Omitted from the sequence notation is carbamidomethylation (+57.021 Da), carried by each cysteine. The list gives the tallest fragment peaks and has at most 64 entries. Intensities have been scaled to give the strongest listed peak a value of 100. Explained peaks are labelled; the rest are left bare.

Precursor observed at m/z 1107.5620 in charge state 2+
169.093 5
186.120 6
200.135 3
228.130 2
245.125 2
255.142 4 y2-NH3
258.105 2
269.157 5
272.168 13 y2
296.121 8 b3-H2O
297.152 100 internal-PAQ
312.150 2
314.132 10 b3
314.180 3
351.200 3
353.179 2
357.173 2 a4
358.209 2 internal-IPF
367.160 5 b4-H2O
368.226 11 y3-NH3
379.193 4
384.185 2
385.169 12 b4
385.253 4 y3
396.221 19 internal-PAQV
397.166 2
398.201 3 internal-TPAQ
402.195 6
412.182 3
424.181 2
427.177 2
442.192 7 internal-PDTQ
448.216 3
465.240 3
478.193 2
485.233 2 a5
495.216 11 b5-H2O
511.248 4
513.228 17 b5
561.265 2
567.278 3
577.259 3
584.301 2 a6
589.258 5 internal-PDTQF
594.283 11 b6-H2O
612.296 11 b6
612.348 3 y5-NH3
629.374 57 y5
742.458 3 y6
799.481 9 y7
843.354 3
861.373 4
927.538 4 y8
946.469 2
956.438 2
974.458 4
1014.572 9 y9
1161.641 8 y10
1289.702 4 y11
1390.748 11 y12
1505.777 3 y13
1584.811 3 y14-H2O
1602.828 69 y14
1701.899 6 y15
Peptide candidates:
#1 DTPAQVPDTQFSQGIPFLPR | secure
Mods: none
Calculated monoisotopic mass: 2213.1117 Da
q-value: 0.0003
Protein match: Phage particle protein (gp38, A9J7C7)
Precursor neutral mass: 2213.109 Da
Order taken from the database: D1-P3, P16-F17, P19-R20

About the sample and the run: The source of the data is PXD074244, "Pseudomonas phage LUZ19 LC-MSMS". In terms of species, the sample is from Pseudomonas phage LUZ19. Digest: trypsin. The instrument in this experiment was impact II.